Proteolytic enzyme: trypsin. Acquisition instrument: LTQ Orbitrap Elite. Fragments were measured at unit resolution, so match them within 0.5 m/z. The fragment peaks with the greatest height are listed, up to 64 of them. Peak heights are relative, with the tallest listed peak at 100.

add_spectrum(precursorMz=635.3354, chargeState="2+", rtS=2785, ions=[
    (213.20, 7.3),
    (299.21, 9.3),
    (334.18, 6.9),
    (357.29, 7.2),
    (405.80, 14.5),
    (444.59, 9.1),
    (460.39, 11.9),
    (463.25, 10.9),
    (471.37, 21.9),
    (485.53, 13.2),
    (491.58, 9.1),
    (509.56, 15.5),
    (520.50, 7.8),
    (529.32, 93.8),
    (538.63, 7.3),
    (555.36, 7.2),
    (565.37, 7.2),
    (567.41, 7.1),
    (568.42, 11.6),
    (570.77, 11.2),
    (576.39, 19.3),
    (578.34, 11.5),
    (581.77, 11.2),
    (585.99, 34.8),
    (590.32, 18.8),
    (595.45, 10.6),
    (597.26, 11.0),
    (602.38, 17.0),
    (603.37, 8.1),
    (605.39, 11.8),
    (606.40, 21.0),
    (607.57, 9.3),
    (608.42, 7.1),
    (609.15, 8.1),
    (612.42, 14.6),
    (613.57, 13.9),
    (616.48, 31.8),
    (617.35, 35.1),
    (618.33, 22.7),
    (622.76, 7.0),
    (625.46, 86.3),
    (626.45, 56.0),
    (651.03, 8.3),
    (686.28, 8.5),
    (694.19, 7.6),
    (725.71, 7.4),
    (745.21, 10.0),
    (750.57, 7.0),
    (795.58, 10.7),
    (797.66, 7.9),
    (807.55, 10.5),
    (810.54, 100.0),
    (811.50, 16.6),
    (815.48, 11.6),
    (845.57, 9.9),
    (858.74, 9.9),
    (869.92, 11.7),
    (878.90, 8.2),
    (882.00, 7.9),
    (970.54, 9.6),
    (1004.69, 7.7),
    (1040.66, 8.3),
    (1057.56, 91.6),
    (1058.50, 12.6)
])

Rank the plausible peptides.
  VISC[Carbamidomethyl]PHLGASTK (confidence 99%)

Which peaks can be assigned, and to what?
y8 (810.54), y10(2+) or a5 (529.32), y10 (1057.56), y11(2+) (585.99), y6 (576.39), y8+i (811.50), y8(2+) (405.80), y10+i (1058.50), b4 (460.39), y5 (463.25), b7 (807.55), y9 (970.54), y10-18(2+) (520.50), b10-18 (1004.69), b6 (694.19), b2 (213.20), y7(2+) (357.29)

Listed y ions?
y5, y6, y7, y8, y9, y10 and y11.

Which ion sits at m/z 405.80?
At m/z 405.80: y8(2+), corresponding to the last 8 residues (PHLGASTK), charge 2+.

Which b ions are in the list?
b2, b4, b6 and b7.